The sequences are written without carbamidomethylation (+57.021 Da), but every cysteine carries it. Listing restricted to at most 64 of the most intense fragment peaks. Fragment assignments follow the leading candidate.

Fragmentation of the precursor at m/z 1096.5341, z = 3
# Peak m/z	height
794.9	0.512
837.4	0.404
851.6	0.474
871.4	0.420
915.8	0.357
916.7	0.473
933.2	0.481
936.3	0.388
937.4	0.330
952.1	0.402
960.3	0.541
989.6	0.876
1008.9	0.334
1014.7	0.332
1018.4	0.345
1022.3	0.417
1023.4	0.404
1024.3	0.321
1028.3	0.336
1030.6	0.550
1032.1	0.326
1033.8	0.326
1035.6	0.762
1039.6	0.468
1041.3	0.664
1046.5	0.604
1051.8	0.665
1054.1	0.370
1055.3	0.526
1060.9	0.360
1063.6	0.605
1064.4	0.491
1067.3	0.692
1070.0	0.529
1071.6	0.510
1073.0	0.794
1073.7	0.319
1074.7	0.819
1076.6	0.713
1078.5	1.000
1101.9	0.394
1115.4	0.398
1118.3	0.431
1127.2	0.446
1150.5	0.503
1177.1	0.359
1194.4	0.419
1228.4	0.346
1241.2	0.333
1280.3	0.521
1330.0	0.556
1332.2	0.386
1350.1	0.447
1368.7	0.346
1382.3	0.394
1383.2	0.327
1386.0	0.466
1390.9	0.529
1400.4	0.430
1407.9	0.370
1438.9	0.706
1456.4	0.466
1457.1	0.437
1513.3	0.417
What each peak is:
y20^2	1127.2
b7	837.4
b9	1035.6
b25^2	1400.4
Candidate: LNDHFPLVVWQTGSGTQTNM[Oxidation]NVN[Deamidated]EVISNR, probability 25%; LNDHFPLVVWQTGSGTQTNM[Oxidation]NVNEVISN[Deamidated]R, probability 15%; LNDHFPLVVWQTGSGTQTNM[Oxidation]N[Deamidated]VNEVISNR, probability 10%; LNDHFPLVVWQTGSGTQTNM[Oxidation]NVNEVISNR via the M+1 peak, probability 5%

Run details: Protease for the digest: trypsin. Fragmented using CID. The fragment scans are low resolution (about ±0.5 m/z).